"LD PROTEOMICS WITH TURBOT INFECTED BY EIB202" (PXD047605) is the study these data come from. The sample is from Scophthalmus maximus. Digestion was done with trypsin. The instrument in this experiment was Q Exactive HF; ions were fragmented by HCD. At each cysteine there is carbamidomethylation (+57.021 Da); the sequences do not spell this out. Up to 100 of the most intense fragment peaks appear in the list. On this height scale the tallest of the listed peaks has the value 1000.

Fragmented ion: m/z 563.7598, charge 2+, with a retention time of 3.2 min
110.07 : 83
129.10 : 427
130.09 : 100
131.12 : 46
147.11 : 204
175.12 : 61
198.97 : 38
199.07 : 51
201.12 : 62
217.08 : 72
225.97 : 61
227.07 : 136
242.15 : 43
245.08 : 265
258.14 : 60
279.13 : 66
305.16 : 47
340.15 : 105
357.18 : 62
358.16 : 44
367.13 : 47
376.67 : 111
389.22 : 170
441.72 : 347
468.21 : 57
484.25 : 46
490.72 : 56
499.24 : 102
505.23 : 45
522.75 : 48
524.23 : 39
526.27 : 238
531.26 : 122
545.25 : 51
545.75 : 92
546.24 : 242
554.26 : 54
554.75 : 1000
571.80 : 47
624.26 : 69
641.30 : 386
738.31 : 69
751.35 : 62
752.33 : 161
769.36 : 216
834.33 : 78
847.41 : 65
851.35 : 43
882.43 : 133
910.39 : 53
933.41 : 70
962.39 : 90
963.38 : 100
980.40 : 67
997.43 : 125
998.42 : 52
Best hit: EDLQDHNQK [99%]
Modified residues: none
Theoretical neutral mass: 1125.5051 Da
Fragment ions:
mz,ion
110.07,H immonium
129.10,y1-H2O
130.09,y1-NH3
147.11,y1
217.08,a2
227.07,b2-H2O
242.15,int LQ
245.08,b2
258.14,y2-NH3
340.15,b3-H2O
357.18,int DLQ
358.16,b3
376.67,y6-NH3++
389.22,y3
441.72,y7++
468.21,b4-H2O
490.72,y8-NH3++
499.24,y8++
526.27,y4
554.75,prec-H2O++
624.26,y5-NH3
641.30,y5
738.31,b6
751.35,y6-H2O
752.33,y6-NH3
769.36,y6
834.33,b7-H2O
882.43,y7
962.39,b8-H2O
963.38,b8-NH3
980.40,b8